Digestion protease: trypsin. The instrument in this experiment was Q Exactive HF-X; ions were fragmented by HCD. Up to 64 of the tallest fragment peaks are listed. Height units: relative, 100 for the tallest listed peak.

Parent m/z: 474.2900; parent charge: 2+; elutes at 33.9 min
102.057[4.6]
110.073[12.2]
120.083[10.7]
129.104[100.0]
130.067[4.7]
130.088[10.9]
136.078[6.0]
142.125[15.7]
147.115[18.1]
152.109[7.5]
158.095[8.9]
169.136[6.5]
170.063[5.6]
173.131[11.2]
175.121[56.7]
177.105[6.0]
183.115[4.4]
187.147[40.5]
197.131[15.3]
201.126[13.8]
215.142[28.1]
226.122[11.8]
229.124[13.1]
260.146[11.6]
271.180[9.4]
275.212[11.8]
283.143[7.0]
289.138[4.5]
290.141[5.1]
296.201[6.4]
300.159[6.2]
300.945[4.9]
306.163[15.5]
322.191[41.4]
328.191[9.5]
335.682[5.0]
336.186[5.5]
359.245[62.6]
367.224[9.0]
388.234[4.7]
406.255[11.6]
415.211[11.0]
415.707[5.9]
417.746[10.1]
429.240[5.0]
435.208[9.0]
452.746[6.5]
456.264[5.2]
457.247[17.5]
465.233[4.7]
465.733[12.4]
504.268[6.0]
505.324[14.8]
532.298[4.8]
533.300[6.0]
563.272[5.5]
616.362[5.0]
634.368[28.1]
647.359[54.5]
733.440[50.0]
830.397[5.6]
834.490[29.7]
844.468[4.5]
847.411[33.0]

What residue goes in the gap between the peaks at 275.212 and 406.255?
For a gap of 131.043, the match is methionine (M), with residue mass 131.040.

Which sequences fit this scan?
LTVEVMKK [99%]

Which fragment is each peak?
imm(E) = 102.057; y1-H2O = 129.104; y1-NH3 = 130.088; y1 = 147.115; a2 = 187.147; b2-H2O = 197.131; b2 = 215.142; y2 = 275.212; b3-H2O = 296.201; int(VEV) = 328.191; y6++ = 367.224; y3 = 406.255; y7++ = 417.746; int(TVEV) = 429.240; y4 = 505.324; y5-H2O = 616.362; y5 = 634.368; y6 = 733.440; y7 = 834.490

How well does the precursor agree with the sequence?
Since the calculated m/z is 474.2833, the error works out to +14.0 ppm.

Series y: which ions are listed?
y1, y2, y3, y4, y5, y6 and y7.

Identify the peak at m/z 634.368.
The signal at m/z 634.368 corresponds to y5, namely the last 5 residues (EVMKK), charge 1+.